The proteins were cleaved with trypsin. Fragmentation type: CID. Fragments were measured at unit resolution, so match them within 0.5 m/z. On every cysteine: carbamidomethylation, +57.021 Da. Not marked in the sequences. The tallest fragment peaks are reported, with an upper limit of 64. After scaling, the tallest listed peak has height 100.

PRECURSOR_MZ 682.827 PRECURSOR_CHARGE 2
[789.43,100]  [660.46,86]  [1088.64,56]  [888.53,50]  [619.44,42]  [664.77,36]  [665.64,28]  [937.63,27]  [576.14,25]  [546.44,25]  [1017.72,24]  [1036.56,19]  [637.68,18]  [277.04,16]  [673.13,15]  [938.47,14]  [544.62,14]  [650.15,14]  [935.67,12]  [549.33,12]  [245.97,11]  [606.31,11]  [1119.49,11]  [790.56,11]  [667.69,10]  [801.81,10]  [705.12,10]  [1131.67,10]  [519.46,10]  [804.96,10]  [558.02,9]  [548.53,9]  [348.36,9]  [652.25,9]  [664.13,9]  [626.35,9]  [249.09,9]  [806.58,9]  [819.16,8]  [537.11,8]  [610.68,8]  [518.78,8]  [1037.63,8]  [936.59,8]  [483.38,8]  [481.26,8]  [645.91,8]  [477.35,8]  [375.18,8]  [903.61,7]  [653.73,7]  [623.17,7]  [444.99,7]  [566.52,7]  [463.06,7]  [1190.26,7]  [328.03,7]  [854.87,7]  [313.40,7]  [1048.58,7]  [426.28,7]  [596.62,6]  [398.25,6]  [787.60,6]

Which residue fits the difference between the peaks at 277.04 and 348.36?
Delta = 71.32; match: alanine (A) (residue mass 71.04).

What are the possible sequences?
#1 LYAEVENGNEAR	near certain, 99%

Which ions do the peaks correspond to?
375.18 = y3 | 546.44 = y5 | 660.46 = y6 | 789.43 = y7 | 888.53 = y8 | 444.99 = y8++ | 1017.72 = y9 | 1088.64 = y10 | 626.35 = y11++ | 277.04 = b2 | 348.36 = b3 | 477.35 = b4 | 576.14 = b5 | 1119.49 = b10 | 249.09 = a2 | 548.53 = a5 | 790.56 = y7 13C

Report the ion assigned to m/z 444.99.
The ion observed at m/z 444.99 is y8++. It represents the last 8 residues (VENGNEAR), charge 2+.